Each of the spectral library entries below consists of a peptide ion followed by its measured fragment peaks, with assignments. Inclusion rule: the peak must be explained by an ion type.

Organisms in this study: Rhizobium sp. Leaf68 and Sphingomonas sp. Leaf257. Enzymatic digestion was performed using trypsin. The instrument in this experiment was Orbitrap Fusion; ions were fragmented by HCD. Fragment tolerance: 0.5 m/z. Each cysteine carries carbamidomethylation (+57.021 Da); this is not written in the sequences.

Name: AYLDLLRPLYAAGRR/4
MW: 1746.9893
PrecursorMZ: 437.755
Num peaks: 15
136.1 71 Imm-Y
175.1 16 y1
207.1 42 a2
235.1 9 b2
388.2 4 y3
429.4 43 y11^3
452.3 13 y8^2
459.2 5 y4
467.7 44 y12^3
505.5 100 y13^3
513.3 5 y5-NH3
559.8 18 y14^3
586.9 6 y10^2
643.6 10 y11^2
701.2 19 y12^2
Estimated probability: 99%

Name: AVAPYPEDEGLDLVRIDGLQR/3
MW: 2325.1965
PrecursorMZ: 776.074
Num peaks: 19
136.0 5 Imm-Y
143.2 9 a2
171.1 15 b2
242.1 4 b3
473.3 8 y4
474.2 2 y4 M+1
535.5 6 y9^2
609.2 46 y16^3
663.6 17 y17^3
678.1 5 y12^2
695.9 8 y18^3
719.7 14 y19^3
742.6 10 y13^2
800.1 12 y14^2
864.6 6 y15^2
913.2 100 y16^2
994.7 12 y17^2
1043.2 26 y18^2
1078.8 5 y19^2
Estimated probability: 99%

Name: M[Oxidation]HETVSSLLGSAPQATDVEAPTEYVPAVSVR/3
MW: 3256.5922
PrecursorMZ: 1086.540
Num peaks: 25
175.2 5 y1
274.2 4 y2
361.2 30 y3
414.2 5 b3
513.3 23 y5-H2O
515.2 4 b4
596.3 8 b5-H2O
609.3 17 y11^2
614.3 10 b5
628.4 100 y6
629.3 25 y6 M+1
645.1 12 y12^2
683.3 5 b6-H2O
727.5 16 y7
770.3 4 b7-H2O
788.2 4 b7
883.5 8 b8-H2O
890.5 14 y8
891.5 5 y8 M+1
901.4 9 b8
985.7 5 b19^2
1019.6 9 y9
1071.5 7 b10
1120.6 4 y10
1217.6 9 y11
Estimated probability: 99%

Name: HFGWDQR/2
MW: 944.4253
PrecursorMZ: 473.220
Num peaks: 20
120.1 5 Imm-F
158.0 3 y1-NH3
175.1 12 y1
257.1 43 a2
267.2 4 b2-H2O
285.2 50 b2
303.2 100 y2
324.1 9 b3-H2O
342.2 3 b3
401.2 3 y3-NH3
418.4 3 y3
464.3 7 precursor-H2O^2
528.2 2 b4
604.3 4 y4
625.2 3 b5-H2O
643.2 19 b5
661.3 55 y5
662.3 7 y5 M+1
808.4 41 y6
809.4 6 y6 M+1
Estimated probability: 99%